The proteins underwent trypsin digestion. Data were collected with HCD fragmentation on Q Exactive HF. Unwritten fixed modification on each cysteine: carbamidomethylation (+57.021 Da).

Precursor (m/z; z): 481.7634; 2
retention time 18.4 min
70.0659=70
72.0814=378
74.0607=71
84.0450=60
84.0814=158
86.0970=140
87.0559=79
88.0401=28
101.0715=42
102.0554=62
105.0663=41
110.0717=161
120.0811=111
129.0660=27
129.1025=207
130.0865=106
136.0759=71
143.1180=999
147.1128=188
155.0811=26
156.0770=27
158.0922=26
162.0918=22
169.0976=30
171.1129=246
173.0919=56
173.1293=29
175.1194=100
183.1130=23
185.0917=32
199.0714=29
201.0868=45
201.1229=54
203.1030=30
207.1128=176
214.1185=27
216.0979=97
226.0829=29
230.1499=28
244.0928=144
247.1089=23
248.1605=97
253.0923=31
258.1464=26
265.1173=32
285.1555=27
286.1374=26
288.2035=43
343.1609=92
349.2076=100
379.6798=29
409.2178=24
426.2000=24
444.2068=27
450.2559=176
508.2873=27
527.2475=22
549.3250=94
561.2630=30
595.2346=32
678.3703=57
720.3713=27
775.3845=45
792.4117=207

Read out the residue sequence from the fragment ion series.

A neutral mass of 961.512 Da follows from the precursor at m/z 481.7634 with charge 2+.

Beginning at water plus a proton (19.018), read the y ions from the C-terminus:
y1 147.1128: +128.0950 = K
y2 248.1605: +101.0477 = T
y3 349.2076: +101.0471 = T
y4 450.2559: +101.0483 = T
y5 549.3250: +99.0691 = V
y6 678.3703: +129.0453 = E
y7 792.4117: +114.0414 = N
From the end of the y ladder to the whole peptide (MH+): 170.11 = maybe A + V, or G + L/I; order not shown

b ions, from the N-terminus, starting at a proton (1.007):
b2 171.1129: +170.1056 = maybe A + V, or G + L/I; order not shown
b3 285.1555: +114.0426 = N

Combined: <170.1056>NEVTTTK. These steps give only the mass of each gap.

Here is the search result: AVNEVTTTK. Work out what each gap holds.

170.1056 Da is AV, whose residues add up to 170.106.
Calculated mass 961.508 Da; observed 961.512 Da.

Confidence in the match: 0.99
Ion assignments:
72.0814,V immonium
74.0607,T immonium
84.0450,E-18 immonium
84.0814,K-17 immonium
87.0559,N immonium
102.0554,E immonium
129.1025,y1-18
130.0865,y1-17
143.1180,a2
147.1128,y1
171.1129,b2
173.1293,internal-VT-28
183.1130,internal-VT-18
185.0917,internal-TT-18
201.1229,internal-VT
203.1030,internal-TT
214.1185,internal-VN
216.0979,internal-NE-28
226.0829,internal-NE-18
230.1499,y2-18
244.0928,internal-NE
248.1605,y2
285.1555,b3
343.1609,internal-VNE
349.2076,y3
444.2068,internal-NEVT
450.2559,y4
549.3250,y5
678.3703,y6
775.3845,y7-17
792.4117,y7